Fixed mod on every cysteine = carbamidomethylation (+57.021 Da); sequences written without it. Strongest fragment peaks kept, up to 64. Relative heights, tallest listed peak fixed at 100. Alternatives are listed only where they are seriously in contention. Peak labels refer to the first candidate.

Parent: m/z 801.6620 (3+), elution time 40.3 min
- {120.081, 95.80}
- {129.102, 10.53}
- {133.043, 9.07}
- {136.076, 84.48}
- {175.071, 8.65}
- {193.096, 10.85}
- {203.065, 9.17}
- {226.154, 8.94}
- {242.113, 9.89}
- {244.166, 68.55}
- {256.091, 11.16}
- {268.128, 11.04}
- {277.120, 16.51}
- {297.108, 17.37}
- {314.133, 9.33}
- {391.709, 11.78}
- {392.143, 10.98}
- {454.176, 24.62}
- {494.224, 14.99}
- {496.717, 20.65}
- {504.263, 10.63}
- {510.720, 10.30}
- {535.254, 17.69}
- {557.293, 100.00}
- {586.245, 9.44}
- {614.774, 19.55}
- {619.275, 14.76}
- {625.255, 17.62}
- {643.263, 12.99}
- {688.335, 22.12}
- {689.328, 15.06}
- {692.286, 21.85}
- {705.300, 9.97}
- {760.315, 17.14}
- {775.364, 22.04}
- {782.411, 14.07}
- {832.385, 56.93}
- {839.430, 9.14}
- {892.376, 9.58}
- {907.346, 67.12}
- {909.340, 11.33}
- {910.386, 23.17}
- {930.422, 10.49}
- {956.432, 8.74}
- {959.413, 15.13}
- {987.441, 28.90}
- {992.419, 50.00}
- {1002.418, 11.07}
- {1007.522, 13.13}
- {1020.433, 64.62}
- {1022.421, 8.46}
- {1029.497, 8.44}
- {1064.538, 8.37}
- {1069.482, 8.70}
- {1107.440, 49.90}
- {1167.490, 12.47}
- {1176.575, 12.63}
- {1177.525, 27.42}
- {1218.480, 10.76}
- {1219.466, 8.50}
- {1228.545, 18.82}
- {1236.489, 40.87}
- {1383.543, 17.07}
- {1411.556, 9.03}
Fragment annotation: 244.166 [y(2) +PK], 557.293 [y(5) +PSE], 688.335 [y(6) +M], 775.364 [y(7) +S], 832.385 [y(8) +G], 992.419 [y(9) +C], 496.717 [y(9)(2+)], 1107.440 [y(10) +D], 1236.489 [y(11) +E], 1383.543 [y(12) +F], 692.286 [y(12)(2+)], 203.065 [b(2) +DS], 760.315 [b(7)], 907.346 [b(8) +M(+15.99)], 454.176 [b(8)(2+)], 1020.433 [b(9) +I], 510.720 [b(9)(2+)], 1167.490 [b(10) +F], 1411.556 [b(12) +ED], 129.102 [y(1)-H2O], 226.154 [y(2)-H2O], 1218.480 [y(11)-H2O], 1219.466 [y(11)-NH3], 256.091 [b(3)-H2O], 956.432 [b(9)-CH4SO], 1002.418 [b(9)-H2O], 175.071 [a(2)], 277.120 [internal FE], 314.133 [internal PSE], 392.143 [internal FED], 120.081 [imm. F], 133.043 [imm. C(cam)]
Hits:
* DSAQKDDM(+15.99)IFEDCGSMPSEPK (prob. 99%)
Modified residues: oxidation on M8
Intensity explained: 64%
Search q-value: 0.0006
Observed mass: 2401.964 Da
Residues whose order the peaks leave open: D1-S2, A3-D7, P17-E19, P20-K21

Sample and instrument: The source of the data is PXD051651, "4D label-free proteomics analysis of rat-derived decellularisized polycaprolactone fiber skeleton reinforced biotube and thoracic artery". The material is from Rattus norvegicus. The study profiles the proteins in two decellularized rat-derived scaffolds to judge their capacity to induce vascular regeneration as vascular grafts. It compares a decellularized polycaprolactone fiber skeleton reinforced biotube with decellularized thoracic artery using label-free proteomics. Decellularized scaffolds trypsin-digested; peptides separated on EASY-nLC 1000 nano-UHPLC, NSI ionization, analysed label-free (4D) on Orbitrap Exploris 480. Experimental condition: material: decellularized polycaprolactone fiber reinforced biotube. Protein digestion was performed with trypsin. Peptide fragmentation: HCD.